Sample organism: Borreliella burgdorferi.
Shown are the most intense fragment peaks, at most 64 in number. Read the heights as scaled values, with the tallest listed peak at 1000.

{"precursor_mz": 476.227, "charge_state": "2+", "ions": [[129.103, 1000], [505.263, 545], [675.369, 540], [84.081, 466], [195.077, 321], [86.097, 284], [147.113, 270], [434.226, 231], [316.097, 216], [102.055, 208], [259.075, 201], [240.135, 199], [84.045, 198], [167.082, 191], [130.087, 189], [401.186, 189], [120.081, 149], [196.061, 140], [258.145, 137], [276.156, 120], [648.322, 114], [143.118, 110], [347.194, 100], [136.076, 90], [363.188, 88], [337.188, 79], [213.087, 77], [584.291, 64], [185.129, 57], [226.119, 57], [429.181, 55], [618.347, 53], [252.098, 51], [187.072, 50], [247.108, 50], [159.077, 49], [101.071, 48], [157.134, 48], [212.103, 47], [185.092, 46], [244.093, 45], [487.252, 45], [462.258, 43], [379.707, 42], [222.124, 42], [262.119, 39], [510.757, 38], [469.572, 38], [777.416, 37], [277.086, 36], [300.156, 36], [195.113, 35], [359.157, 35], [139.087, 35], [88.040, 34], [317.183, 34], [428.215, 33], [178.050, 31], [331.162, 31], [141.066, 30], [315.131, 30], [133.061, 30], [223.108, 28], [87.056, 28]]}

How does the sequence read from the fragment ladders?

The precursor's neutral mass is 950.439 Da, given m/z 476.227 and charge 2+.

Start at 19.018 (water plus a proton) and follow the y series from the C-terminus:
y1 147.113: +128.095 = K
y2 276.156: +129.043 = E
y3 347.194: +71.038 = A
y4 434.226: +87.032 = S
y5 505.263: +71.037 = A
y6 618.347: +113.084 = L/I
y7 675.369: +57.022 = G
Gap from the last y ion to MH+: 276.08 = a gap that fits E + M(+15.99) (order open)

Reading, N- to C-terminus: [gap 276.08]GLASAEK (unresolved stretches are given as masses). Each L may be isoleucine.

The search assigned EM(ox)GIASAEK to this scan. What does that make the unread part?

276.08 Da is EM(ox), whose residues add up to 276.078.
Whole peptide: calculated 950.438 Da, measured 950.439.

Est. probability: 0.99
What each peak is: 84.045 imm(E-H2O), 84.081 imm(K-NH3), 86.097 imm(L/I), 102.055 a1, 129.103 y1-H2O, 130.087 y1-NH3, 141.066 internal AS-H2O, 147.113 y1, 157.134 internal IA-CO, 159.077 internal AS, 185.129 internal IA, 213.087 b2-CH4SO, 258.145 y2-H2O, 259.075 b2-H2O, 276.156 y2, 277.086 b2, 316.097 b3-H2O, 347.194 y3, 359.157 internal ASAE, 429.181 b4-H2O, 434.226 y4, 487.252 y5-H2O, 505.263 y5, 618.347 y6, 675.369 y7